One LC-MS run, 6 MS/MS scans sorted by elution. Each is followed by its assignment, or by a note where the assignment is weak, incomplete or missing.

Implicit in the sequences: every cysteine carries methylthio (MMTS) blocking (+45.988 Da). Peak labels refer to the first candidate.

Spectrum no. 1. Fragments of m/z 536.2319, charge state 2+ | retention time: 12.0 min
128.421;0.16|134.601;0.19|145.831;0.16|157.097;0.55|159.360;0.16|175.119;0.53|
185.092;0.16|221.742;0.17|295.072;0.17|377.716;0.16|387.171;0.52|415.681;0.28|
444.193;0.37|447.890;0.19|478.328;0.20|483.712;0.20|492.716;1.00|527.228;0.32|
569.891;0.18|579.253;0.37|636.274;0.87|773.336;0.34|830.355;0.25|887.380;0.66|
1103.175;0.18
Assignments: 175.119 = y1 +R; 579.253 = y5; 636.274 = y6 +G; 773.336 = y7 +H; 387.171 = y7^2; 830.355 = y8 +G; 415.681 = y8^2; 887.380 = y9 +G; 444.193 = y9^2; 492.716 = y10^2 +P; 185.092 = b2 +SP; 483.712 = y10-18^2; 157.097 = a2; 527.228 = precursor-18^2
Rank 1: SPGGHGSAMDR - 95%

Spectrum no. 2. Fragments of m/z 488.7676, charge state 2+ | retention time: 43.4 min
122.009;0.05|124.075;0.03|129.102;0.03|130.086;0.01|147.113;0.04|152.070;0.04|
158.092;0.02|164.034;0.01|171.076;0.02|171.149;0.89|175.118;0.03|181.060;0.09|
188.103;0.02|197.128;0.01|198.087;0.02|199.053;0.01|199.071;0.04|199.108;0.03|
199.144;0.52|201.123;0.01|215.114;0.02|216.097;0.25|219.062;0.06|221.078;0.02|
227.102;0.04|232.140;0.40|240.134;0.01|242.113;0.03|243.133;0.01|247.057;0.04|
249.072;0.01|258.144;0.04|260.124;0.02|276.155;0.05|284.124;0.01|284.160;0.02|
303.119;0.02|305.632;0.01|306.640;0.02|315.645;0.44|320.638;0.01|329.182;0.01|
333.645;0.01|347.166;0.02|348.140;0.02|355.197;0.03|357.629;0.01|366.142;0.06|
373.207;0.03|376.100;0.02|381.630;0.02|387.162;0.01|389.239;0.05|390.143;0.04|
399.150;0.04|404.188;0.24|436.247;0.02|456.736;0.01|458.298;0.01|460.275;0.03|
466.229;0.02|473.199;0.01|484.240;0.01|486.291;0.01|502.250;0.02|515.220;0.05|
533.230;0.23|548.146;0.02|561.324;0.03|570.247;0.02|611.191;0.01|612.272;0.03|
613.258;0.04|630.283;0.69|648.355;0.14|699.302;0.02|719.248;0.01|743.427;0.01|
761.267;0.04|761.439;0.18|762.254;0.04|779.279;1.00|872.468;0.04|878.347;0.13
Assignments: 147.113 = y1 +K; 276.155 = y2 +E; 389.239 = y3 +L; 460.275 = y4 +A; 561.324 = y5 +T; 648.355 = y6 +S; 761.439 = y7 +L; 216.097 = b2 +SQ; 329.182 = b3 +L; 129.102 = y1-18; 130.086 = y1-17; 258.144 = y2-18; 743.427 = y7-18; 872.468 = y8-17; 436.247 = y8-18^2; 198.087 = b2-18; 199.071 = b2-17; 188.103 = a2
Rank 1: SQLSTALEK - 90%

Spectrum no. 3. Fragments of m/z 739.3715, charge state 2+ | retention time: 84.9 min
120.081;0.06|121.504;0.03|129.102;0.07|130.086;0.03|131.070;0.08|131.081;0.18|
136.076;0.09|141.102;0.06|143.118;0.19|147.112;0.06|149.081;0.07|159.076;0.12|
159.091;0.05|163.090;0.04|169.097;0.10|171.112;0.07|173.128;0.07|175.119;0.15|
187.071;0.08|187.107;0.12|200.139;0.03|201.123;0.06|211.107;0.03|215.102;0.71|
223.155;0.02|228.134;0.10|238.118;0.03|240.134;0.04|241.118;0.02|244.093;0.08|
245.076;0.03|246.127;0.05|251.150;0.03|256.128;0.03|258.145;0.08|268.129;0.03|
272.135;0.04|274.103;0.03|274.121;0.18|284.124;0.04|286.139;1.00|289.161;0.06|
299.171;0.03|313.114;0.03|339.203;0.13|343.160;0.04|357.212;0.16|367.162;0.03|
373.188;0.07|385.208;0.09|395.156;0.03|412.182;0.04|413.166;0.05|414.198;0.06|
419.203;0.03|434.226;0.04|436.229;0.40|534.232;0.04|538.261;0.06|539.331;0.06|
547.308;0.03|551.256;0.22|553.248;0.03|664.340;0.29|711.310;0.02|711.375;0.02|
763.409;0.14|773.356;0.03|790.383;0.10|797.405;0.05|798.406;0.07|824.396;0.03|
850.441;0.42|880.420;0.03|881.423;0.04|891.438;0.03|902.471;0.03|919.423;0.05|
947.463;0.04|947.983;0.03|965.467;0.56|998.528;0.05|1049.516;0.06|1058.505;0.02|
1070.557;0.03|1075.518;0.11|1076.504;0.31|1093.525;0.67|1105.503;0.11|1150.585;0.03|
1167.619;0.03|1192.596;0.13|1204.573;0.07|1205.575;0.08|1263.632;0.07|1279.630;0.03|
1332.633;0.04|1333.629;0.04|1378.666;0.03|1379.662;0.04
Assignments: none
Rank 1: unidentified

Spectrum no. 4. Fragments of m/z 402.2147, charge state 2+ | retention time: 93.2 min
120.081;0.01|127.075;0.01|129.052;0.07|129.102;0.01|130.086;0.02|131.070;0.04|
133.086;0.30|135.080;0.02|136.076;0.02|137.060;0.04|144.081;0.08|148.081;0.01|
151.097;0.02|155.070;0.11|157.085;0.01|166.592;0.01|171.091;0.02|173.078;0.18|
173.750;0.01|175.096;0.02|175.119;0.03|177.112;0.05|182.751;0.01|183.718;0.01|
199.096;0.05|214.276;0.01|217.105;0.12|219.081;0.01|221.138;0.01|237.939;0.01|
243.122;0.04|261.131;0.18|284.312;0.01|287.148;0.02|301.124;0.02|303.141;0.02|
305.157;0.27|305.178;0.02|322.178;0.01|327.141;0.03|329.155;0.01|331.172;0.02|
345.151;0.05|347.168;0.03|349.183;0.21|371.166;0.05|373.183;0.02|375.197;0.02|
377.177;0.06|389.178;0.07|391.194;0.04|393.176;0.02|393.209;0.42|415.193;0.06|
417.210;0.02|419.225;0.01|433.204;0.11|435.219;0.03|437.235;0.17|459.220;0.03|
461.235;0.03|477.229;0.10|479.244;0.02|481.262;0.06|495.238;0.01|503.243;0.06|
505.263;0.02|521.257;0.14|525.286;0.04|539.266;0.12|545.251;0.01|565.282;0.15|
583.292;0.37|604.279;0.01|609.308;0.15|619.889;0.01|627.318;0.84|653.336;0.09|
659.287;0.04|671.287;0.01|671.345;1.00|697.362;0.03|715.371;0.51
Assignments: none
Rank 1: no peptide assigned

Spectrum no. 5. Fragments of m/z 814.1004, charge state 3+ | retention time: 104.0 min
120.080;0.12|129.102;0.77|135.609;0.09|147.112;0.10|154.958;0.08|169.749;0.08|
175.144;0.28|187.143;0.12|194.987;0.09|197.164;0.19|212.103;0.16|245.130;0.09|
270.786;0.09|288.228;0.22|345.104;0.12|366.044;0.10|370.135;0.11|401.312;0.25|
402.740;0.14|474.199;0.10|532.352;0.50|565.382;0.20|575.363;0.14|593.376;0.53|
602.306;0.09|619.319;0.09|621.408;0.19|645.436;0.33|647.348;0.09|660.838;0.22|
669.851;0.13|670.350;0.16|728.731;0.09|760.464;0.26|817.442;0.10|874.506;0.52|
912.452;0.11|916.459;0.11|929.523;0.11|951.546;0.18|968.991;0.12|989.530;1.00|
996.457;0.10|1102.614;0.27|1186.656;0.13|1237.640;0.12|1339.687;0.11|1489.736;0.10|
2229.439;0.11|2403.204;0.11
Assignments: none
Rank 1: unassigned

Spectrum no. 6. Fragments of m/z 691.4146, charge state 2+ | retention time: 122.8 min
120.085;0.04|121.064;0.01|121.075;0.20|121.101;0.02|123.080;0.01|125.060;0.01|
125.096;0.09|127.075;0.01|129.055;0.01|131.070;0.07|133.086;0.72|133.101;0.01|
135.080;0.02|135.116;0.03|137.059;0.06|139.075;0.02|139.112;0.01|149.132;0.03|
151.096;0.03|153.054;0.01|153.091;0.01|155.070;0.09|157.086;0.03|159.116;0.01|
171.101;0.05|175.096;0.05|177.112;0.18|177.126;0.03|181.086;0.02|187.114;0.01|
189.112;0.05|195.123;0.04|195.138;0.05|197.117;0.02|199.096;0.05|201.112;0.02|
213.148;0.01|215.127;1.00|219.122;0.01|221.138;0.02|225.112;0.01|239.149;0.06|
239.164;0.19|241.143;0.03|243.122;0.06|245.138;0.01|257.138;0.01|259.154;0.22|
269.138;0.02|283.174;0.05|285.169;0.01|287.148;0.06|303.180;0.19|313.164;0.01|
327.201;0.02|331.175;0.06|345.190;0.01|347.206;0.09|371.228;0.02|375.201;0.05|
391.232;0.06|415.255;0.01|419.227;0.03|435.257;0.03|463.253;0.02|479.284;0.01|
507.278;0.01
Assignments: none
Rank 1: no confident match

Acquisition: Organism(s): Marchantia polymorpha. Proteins were digested with trypsin. The instrument was Orbitrap Exploris 480, and the fragmentation method was HCD.